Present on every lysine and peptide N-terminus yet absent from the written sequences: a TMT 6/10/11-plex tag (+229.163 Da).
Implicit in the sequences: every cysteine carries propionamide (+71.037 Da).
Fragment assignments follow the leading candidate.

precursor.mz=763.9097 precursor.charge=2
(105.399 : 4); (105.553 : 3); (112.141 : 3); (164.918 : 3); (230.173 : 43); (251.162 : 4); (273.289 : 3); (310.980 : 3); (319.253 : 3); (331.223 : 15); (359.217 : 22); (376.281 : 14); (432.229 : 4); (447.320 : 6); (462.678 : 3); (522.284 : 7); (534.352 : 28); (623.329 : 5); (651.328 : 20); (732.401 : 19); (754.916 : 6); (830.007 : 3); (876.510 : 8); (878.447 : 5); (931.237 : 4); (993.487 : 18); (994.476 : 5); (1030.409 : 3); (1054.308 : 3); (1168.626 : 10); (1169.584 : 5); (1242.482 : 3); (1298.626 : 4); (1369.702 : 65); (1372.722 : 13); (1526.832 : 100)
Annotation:
  230.173 intact tag
  331.223 a1
  359.217 b1
  376.281 y1
  447.320 y2
  522.284 b2
  534.352 y3
  623.329 a3
  651.328 b3
  754.916 prec-18(2+)
  876.510 y6
  993.487 b6
  1168.626 y8
  1526.832 prec
Match: EYQ(+0.98)LNDSAK (high)
Mods: deamidation on Q3 | Theoretical neutral mass: 1525.8030 Da | Mass error: +1.2 ppm | Explained intensity: 65% | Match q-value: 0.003

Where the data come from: The specimen is from Mus musculus. Recorded for this sample: material: brain myelin; mixed conditions: wild type and FA2H knockout at 6, 13 and 17 months. The proteins were cleaved with trypsin. Which instrument? LTQ Orbitrap Velos. Where isotope peaks gave a fragment's charge, it was converted to its singly charged m/z.